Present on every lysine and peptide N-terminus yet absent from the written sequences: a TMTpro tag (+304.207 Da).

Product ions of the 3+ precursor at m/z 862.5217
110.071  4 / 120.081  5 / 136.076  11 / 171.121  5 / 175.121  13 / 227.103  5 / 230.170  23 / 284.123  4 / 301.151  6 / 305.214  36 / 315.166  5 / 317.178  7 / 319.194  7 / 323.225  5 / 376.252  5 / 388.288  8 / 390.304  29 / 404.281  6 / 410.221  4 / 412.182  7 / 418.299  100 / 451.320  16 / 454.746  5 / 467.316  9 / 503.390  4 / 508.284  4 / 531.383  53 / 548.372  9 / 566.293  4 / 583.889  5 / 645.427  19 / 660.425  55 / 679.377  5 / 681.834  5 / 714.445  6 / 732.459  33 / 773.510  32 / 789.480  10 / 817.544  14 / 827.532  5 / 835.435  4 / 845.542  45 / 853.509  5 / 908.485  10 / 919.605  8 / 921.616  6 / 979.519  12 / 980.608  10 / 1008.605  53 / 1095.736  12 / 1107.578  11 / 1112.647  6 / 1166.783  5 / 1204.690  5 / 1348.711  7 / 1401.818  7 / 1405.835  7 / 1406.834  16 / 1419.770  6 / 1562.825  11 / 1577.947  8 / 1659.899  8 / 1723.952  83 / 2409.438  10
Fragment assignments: imm. Y 136.076, PE internal 227.103, PEG internal 284.123, whole tag 305.214, INS internal 315.166, a1 390.304, PEGQ internal 412.182, b1 418.299, y1 451.320, a2 503.390, b2 531.383, y4^2 548.372, y5^2 583.889, b3 645.427, b4-H2O 714.445, b4 732.459, y9^2 789.480, a5 817.544, b5-H2O 827.532, b5 845.542, a6 980.608, b6 1008.605, y4 1095.736, y5 1166.783, b10 1419.770, y9 1577.947
Possible identities:
  LINSLYPEGQAP[Oxidation]VKK, probability 75%
  another sequence or form, probability 25%
Observed mass: 2584.543 Da

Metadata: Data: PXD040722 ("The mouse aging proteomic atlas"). Source species: Mus musculus. Conditions of this sample: strain: C57BL/6J; genotype: wild type; mixed in run: ages 6, 15, 24 and 30 months. Proteins were cut into peptides with trypsin. MS/MS acquired on Orbitrap Fusion Lumos.